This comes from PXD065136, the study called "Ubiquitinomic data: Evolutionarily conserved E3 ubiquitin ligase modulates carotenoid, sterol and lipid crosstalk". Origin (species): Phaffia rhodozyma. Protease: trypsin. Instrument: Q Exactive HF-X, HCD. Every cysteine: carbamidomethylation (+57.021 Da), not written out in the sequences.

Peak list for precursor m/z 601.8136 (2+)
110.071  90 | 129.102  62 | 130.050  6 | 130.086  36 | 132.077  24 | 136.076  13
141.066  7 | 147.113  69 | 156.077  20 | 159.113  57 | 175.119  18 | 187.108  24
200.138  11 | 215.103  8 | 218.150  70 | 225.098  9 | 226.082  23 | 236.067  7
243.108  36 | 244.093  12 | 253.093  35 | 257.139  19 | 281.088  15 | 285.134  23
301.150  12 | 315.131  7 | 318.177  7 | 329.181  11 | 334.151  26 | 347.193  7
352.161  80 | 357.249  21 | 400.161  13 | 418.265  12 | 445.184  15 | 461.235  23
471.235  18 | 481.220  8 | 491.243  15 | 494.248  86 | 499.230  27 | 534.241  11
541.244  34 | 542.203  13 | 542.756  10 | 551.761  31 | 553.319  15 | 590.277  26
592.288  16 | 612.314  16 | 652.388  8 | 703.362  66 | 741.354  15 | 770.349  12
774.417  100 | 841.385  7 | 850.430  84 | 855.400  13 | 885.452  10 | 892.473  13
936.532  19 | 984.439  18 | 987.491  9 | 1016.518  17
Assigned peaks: y1 +K at 147.11, y4 +TGI at 418.27, y7 +PMQ at 774.42, y9 +NQ at 1016.52, b2 +SV at 187.11, b3 +N at 301.15, y1-18 at 129.10, y1-17 at 130.09, y8-17 at 885.45, a2 at 159.11
Top hit: SVNQPMQTGIK [99%]
Molecular formula: C50H87N15O17S
Calculated monoisotopic mass: 1201.6125 Da
Precursor mass error: +0.1 ppm
Matched intensity: 24%
Measured neutral mass: 1201.613 Da
Residues the ladder does not order: S1-V2, P5-Q7, T8-I10